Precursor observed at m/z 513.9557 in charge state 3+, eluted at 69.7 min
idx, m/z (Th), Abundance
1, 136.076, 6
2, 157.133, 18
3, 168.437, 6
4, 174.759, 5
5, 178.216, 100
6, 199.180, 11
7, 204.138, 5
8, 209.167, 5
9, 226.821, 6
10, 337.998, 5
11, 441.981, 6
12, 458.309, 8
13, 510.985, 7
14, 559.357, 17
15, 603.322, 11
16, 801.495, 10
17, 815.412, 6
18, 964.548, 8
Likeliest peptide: AILDYYK(gg)TGIIR (0.90)
Elemental formula: C71H114N18O20; Theoretical neutral mass: 1538.8457 Da; Mass error: -0.3 ppm; Explained intensity: 28%; Bond coverage: 4 of 11; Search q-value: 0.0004; Taxon: Homo sapiens; Order taken from the database: A1-Y5, G9-R12
Matched peaks: 136.08 (imm Y), 157.13 (a2), 458.31 (y4), 559.36 (y5), 801.50 (y6), 964.55 (y7)

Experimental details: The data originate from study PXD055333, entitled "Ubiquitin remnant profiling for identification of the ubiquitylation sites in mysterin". The analysed material came from Homo sapiens. Enzyme used for proteolysis: trypsin. Acquisition details: instrument Orbitrap Fusion Lumos, fragmentation HCD.